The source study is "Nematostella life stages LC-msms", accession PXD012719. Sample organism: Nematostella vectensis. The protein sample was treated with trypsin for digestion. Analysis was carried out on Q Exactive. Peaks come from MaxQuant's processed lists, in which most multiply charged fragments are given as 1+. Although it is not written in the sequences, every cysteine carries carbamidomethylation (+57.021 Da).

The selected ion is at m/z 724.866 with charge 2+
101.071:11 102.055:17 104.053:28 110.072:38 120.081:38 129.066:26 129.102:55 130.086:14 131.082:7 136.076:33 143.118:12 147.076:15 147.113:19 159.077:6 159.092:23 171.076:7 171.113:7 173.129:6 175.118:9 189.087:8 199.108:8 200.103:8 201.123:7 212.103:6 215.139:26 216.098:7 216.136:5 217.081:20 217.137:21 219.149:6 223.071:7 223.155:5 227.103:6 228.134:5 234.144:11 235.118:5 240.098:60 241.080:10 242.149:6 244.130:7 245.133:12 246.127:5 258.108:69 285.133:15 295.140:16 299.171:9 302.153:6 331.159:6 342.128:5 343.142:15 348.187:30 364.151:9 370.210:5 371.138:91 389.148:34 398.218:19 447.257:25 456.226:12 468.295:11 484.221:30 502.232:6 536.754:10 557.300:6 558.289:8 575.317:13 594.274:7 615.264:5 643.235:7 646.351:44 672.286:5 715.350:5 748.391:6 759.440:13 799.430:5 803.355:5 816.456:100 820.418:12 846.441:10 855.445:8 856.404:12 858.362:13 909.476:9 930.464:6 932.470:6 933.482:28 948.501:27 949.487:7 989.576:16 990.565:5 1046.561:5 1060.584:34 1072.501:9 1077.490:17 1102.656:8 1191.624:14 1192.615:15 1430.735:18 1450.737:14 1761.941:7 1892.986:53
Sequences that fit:
* EQMLMGLAQVNSK 99%
Modifications: none
Chemical formula: C60H105N17O20S2
Theoretical neutral mass: 1447.7163 Da
Source protein: Acyl-coenzyme A oxidase (NEMVEDRAFT_v1g170851, A7SI32)
Protein's organism: Nematostella vectensis
Neutral mass: 1447.717 Da
Stretches of unproven order: E1-Q2
Labelled peaks: 147.113 y(1); 234.144 y(2); 348.187 y(3); 447.257 y(4); 575.317 y(5); 646.351 y(6); 759.440 y(7); 816.456 y(8); 1060.584 y(10); 1191.624 y(11); 258.108 b(2); 389.148 b(3); 502.232 b(4); 129.102 y(1)-18; 130.086 y(1)-17; 216.136 y(2)-18; 331.159 y(3)-17; 557.300 y(5)-18; 558.289 y(5)-17; 799.430 y(8)-17; 930.464 y(9)-17; 240.098 b(2)-18; 241.080 b(2)-17; 371.138 b(3)-18; 484.221 b(4)-18; 615.264 b(5)-18; 672.286 b(6)-18; 856.404 b(8)-18; 102.055 a(1); 143.118 int(GL-28); 171.113 int(GL); 200.103 int(AQ); 217.137 int(ML-28); 228.134 int(QV); 242.149 int(GLA); 245.133 int(ML); 299.171 int(AQV); 302.153 int(LMG); 370.210 int(GLAQ); 101.071 Q immonium; 104.053 M immonium